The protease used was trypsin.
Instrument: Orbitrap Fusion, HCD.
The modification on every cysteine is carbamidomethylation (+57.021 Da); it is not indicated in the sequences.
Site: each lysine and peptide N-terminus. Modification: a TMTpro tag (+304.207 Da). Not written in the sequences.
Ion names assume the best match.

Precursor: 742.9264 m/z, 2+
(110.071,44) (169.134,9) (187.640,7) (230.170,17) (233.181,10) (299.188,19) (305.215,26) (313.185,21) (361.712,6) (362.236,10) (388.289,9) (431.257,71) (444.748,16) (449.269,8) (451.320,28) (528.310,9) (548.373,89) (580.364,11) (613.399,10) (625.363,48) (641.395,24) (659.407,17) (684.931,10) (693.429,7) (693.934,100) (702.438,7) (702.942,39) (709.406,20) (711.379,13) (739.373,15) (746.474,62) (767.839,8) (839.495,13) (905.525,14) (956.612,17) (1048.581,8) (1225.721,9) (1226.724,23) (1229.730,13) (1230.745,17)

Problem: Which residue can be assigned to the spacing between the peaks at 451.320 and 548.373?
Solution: Observed difference: 97.053. Matching residue: proline (P). Residue mass: 97.053.

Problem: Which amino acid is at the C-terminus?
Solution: Lysine, written K.

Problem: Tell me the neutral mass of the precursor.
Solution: A neutral mass of 1483.838 Da follows from (m/z − 1.00728) × 2.

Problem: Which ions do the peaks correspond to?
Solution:
whole tag 305.22
b1 362.24
b2-98 431.26
y1 451.32
b3-98 528.31
y2 548.37
b4-98 641.40
prec-98^2+ 693.93
a4 711.38
b4 739.37
y4 746.47
b6-98 839.50
y6 956.61

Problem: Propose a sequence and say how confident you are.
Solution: GS[Phospho]PLPTPK
Assignment confidence: high, 99%

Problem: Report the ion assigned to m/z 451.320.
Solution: mz=451.320; ion=y1; description=the last residue (K), charge 1+

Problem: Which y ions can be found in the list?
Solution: y1, y2, y4 and y6.

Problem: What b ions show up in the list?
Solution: b1 and b4.

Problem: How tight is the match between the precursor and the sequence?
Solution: Theory gives m/z 742.9221; the error is then +5.8 ppm.